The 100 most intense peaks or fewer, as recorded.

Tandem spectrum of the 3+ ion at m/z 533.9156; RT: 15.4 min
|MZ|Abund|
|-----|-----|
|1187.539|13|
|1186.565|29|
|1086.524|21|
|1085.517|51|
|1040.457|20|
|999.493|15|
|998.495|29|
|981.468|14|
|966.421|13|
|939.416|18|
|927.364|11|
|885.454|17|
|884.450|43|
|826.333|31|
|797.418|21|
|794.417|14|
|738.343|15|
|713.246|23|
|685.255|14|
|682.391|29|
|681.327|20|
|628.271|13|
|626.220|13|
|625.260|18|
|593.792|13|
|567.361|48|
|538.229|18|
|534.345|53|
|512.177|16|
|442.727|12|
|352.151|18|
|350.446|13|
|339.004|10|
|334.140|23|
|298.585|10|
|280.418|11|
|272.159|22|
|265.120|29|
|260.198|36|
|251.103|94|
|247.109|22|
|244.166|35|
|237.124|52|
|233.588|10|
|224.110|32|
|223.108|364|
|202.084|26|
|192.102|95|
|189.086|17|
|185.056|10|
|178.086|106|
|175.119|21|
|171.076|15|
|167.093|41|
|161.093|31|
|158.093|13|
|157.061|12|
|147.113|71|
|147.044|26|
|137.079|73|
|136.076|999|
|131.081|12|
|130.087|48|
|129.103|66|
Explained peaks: y1+ +K 147.113; y2+ +L 260.198; y4+ +H[Carbamidomethyl]L 567.361; y5+ +D 682.391; y6+ +D 797.418; y7+ +S 884.450; y7++ 442.727; y8+ +N 998.495; y9+ +S 1085.517; y10+ +T 1186.565; y10++ 593.792; b2+ +YS 251.103; y1-H2O+ 129.103; y1-NH3+ 130.087; y8-NH3+ 981.468; a2+ 223.108; int TS-CO 161.093; int TS-H2O 171.076; int TS 189.086; int SN 202.084; int YT-CO 237.124; int YT-H2O 247.109; int YT 265.120; int SYT-H2O 334.140; int SYT 352.151; int SDDH[Carbamidomethyl] 512.177; int DDH[Carbamidomethyl]L 538.229; Imm-Y 136.076; Imm-Y 13C 137.079; a2+ 13C 224.110; y7+ 13C 885.454; y8+ 13C 999.493; y9+ 13C 1086.524
Best match: YSYTSNSDDH[Carbamidomethyl]LLK
Reliability: likely
Could also be: none found

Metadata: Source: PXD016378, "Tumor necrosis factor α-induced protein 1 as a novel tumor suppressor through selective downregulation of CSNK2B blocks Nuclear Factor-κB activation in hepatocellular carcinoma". Biological source: Homo sapiens. Recorded for this sample: strain: MHCC97H; material: cells; genotype: overexpression of Myc-tagged TNFAIP1; treatment: anti-Myc co-immunoprecipitation; extract: anti-Myc pull-down, in-gel tryptic digest. The peptides result from digestion with trypsin. Which instrument and fragmentation? Q Exactive HF-X and HCD.